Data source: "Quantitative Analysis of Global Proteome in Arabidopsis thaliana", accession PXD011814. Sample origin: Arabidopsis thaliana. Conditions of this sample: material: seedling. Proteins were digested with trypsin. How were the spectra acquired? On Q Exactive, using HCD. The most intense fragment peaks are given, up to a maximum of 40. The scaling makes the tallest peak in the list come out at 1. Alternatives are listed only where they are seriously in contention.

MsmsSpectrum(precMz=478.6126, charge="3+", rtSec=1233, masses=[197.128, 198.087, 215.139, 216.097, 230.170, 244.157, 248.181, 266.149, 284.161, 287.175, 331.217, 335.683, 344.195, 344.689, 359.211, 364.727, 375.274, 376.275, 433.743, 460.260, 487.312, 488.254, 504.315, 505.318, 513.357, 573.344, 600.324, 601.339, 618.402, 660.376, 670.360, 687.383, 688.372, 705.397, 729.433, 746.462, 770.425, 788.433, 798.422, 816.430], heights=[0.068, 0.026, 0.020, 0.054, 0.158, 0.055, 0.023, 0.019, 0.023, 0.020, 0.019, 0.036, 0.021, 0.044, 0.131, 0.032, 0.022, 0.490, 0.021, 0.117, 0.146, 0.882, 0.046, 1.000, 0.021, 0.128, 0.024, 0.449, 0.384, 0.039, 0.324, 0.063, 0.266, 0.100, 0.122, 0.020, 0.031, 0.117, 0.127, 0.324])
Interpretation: [+229.1629]-EEISQIEK[+229.1629] - firm
Formula: C57[13C]8H110N12[15N]2O21 | Monoisotopic mass: 1432.8179 Da | Mass error: -1.3 ppm | Cleavages seen: 7 of 7 | Residues the ladder does not order: none
Interpreted peaks: 376.275 = y1, 505.318 = y2, 618.402 = y3, 746.462 = y4, 359.211 = b1, 488.254 = b2, 601.339 = b3, 688.372 = b4, 816.430 = b5, 487.312 = y2-H2O, 244.157 = y2-H2O++, 729.433 = y4-NH3, 364.727 = y4-H2O++, 670.360 = b4-H2O, 798.422 = b5-H2O, 331.217 = a1, 460.260 = a2, 573.344 = a3, 660.376 = a4, 788.433 = a5, 198.087 = internal-SQ-H2O, 216.097 = internal-SQ, 230.170 = cleaved tag